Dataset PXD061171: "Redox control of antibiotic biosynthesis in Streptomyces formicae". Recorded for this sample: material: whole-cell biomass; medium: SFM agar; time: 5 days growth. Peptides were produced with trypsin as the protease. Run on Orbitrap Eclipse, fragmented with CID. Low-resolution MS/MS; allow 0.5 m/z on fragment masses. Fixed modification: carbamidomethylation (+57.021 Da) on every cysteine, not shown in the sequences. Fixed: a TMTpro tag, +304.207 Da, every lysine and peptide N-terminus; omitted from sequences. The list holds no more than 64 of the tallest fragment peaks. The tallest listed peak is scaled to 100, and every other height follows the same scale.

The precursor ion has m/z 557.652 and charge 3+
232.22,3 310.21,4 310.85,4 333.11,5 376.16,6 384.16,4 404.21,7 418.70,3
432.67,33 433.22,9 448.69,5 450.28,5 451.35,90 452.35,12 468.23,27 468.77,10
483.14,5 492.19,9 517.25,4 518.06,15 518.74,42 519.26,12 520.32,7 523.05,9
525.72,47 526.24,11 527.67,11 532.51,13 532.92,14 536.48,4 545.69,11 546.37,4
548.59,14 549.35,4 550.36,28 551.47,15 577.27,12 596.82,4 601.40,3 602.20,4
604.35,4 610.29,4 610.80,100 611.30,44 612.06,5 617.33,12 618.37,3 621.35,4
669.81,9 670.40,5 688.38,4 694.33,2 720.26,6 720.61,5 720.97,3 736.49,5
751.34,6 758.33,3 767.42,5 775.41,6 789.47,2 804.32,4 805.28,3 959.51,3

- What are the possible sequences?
  GM(+15.99)NQLADAVK
Confidence: high, 99%
Alternative assignments: none found

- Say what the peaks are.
  451.35 (y1); 550.36 (y2); 621.35 (y3); 736.49 (y4); 404.21 (y5^2); 751.34 (b4); 432.67 (b5^2); 468.23 (b6^2); 525.72 (b7^2); 610.80 (b9^2); 532.51 (y2-18); 452.35 (y1 iso1)

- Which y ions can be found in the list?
  y1, y2, y3, y4 and y5.

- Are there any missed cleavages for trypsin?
  None present.